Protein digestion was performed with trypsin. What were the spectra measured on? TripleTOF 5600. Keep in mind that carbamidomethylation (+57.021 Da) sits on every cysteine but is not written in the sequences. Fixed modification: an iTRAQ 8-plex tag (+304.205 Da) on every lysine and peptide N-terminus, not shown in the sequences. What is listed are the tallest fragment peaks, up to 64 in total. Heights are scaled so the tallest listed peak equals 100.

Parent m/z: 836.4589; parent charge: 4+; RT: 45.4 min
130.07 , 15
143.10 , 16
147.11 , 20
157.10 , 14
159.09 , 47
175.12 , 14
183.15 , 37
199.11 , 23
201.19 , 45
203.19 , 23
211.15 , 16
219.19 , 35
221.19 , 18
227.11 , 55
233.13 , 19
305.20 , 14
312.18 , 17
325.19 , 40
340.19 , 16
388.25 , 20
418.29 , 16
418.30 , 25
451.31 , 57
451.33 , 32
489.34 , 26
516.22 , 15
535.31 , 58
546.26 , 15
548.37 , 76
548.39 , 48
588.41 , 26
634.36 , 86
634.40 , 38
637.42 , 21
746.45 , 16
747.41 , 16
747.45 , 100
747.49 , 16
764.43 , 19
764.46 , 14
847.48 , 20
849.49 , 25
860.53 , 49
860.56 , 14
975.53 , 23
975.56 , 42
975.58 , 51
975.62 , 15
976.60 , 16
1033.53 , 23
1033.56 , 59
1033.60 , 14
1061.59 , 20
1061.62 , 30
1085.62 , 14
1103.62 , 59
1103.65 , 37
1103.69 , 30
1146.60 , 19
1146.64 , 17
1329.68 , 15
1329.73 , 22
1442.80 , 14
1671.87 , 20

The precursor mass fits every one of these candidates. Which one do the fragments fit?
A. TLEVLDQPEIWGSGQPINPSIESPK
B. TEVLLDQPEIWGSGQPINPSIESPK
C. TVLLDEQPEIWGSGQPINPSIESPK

B, which is TEVLLDQPEIWGSGQPINPSIESPK.

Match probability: 0.99
Fragment assignments: 747.45 -> b4; 634.36 -> b3; 548.37 -> y2; 1103.62 -> b7; 535.31 -> b2; 451.31 -> y1; 860.53 -> b5; 159.09 -> Imm-W; 975.56 -> b6; 1061.62 -> y7; 1329.73 -> b9; 747.41 -> y4-17; 1085.62 -> b7-18; 1442.80 -> b10; 764.46 -> y4